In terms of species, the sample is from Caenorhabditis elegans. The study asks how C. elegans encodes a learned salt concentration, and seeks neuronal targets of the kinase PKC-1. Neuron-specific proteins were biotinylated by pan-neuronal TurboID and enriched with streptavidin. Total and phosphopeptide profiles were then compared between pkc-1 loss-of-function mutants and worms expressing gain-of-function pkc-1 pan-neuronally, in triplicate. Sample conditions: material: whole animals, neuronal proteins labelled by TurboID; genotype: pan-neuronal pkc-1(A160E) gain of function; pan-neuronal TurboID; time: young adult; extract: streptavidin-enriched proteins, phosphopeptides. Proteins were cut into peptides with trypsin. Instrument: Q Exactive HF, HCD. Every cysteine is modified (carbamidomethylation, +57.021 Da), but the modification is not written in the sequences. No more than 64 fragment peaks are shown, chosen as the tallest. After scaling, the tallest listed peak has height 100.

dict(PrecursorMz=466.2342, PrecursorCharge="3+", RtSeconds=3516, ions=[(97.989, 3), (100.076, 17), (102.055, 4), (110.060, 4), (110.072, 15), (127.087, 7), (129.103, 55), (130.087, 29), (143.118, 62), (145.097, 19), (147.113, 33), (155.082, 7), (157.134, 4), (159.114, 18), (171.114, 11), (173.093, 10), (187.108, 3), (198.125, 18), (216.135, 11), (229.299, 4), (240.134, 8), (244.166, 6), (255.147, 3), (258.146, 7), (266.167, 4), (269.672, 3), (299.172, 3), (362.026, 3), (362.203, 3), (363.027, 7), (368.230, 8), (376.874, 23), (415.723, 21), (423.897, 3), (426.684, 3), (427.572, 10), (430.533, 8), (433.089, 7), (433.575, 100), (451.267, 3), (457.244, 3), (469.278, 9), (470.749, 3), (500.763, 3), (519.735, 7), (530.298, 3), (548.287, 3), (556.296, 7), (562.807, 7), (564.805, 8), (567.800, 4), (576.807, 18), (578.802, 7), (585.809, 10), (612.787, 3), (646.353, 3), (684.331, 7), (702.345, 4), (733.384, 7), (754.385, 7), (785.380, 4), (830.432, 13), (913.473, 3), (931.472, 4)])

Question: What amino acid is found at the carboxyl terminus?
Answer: Lysine [K].

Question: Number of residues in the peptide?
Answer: 12 residues.

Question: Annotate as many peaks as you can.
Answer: 147.113 [y1]; 266.167 [y4++]; 646.353 [y5]; 733.384 [y6]; 830.432 [y7]; 415.723 [y7++]; 530.298 [y9++]; 171.114 [b2]; 129.103 [y1-H2O]; 130.087 [y1-NH3]; 258.146 [y2-H2O]; 913.473 [y8-H2O]; 457.244 [y8-H2O++]; 564.805 [y10-H3PO4++]; 240.134 [b3-H3PO4]; 368.230 [b4-H3PO4]; 469.278 [b5-H3PO4]; 576.807 [b11-H3PO4++]; 143.118 [a2]; 433.575 [parent-H3PO4+++]; 684.331 [internal PSDRVE]; 102.055 [imm. E]

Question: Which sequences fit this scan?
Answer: GIS[+79.9663]KTPSDRVEK
Confidence: probable, 95%
Could also be: none close